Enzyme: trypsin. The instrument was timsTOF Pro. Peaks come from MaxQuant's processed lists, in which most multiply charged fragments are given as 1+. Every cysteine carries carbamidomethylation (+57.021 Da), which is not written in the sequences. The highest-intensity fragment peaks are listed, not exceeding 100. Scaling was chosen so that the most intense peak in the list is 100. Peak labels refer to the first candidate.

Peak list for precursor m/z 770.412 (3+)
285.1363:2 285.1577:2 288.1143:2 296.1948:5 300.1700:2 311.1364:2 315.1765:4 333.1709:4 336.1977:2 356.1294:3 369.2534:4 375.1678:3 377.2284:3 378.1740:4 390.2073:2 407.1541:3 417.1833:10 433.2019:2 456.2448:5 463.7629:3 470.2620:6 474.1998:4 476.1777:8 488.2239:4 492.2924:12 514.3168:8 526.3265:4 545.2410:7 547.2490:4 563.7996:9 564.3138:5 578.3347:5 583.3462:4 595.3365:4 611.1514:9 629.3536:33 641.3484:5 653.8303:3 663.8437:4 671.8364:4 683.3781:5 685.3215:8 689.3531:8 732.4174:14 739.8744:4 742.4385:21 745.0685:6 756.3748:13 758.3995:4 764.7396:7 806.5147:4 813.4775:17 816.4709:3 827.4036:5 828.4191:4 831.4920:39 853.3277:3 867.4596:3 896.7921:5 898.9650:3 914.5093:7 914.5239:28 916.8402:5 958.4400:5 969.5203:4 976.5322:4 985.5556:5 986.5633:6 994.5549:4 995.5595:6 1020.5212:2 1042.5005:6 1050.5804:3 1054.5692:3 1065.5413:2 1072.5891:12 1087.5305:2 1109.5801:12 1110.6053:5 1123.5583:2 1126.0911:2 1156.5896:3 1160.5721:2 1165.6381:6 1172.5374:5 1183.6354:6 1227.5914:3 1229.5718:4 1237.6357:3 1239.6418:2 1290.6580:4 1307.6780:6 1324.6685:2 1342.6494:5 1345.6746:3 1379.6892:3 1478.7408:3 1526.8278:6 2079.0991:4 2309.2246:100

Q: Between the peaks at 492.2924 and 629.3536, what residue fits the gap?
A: Difference 137.0612, in line with histidine (H) (residue mass 137.0589).

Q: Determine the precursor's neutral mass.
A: 2308.214 Da, the result of (m/z minus 1.00728) times 3.

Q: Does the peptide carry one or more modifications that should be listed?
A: No, none.

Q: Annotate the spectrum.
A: prec = 2309.2246, b7 = 831.4920, y5 = 629.3536, y8 = 914.5239, y6 = 742.4385, y7 = 813.4775, b6 = 732.4174, y10 = 1072.5891, y4 = 492.2924, b9 = 1109.5801, b12-H2O²⁺ = 689.3531, b4 = 514.3168, prec-NH3³⁺ = 764.7396, y11-NH3 = 1183.6354, y9 = 985.5556, y5²⁺ = 315.1765, y13²⁺ = 739.8744, b8 = 994.5549, b8-H2O = 976.5322, b10 = 1237.6357, YDQ internal = 407.1541, b11-H2O²⁺ = 653.8303, y10-H2O = 1054.5692, y13 = 1478.7408, b11 = 1324.6685

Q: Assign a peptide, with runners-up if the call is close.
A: RPFLFAVYDQSATALHFLGR
Conf.: 0.99
Other candidates: none

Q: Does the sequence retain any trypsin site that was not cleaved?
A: No.

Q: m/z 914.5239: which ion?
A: The ion y8 gives the peak at m/z 914.5239; it corresponds to the last 8 residues (TALHFLGR), charge 1+.

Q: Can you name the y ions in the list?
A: y4, y5, y6, y7, y8, y9, y10 and y13.

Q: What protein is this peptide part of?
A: Angiotensinogen (AGT, P01019), residues 449 to 468.